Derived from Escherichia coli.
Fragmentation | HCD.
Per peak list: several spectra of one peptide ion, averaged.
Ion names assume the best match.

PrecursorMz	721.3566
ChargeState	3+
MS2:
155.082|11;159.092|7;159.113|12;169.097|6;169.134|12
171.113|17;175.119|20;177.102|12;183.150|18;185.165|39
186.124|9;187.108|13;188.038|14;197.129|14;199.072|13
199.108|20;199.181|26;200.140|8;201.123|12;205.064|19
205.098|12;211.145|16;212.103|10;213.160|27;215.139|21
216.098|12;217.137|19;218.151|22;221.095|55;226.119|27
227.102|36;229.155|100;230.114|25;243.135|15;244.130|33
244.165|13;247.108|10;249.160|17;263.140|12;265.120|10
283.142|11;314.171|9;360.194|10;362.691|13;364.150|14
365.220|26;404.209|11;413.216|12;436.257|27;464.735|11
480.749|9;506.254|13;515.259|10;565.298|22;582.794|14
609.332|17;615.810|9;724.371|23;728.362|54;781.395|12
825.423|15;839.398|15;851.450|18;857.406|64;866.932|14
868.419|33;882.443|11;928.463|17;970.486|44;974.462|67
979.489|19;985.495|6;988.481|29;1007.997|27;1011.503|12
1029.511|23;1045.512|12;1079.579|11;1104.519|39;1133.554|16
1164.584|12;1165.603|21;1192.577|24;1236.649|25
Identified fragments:
mz,ion
857.406,y7
728.362,y6
970.486,y8
436.257,y4
1007.997,y17++
365.220,y3
1192.577,b10
724.371,int PQIRND
1029.511,b9
218.151,y2
565.298,y5
979.489,y16++
928.463,b8
1133.554,y9
839.398,y7-H2O
866.932,y14++
364.150,int YEA
506.254,b9-H2O++
1164.584,a10
1011.503,b9-H2O
177.102,a2
205.098,b2
201.123,y2-NH3
464.735,b8++
283.142,int GPQ
515.259,b9++
200.140,y2-H2O
Possible identities: {"FGPQIRNDTYLEYEAFAK": "70%", "FGPQLRNDTYLEYEAFAK": "30%"}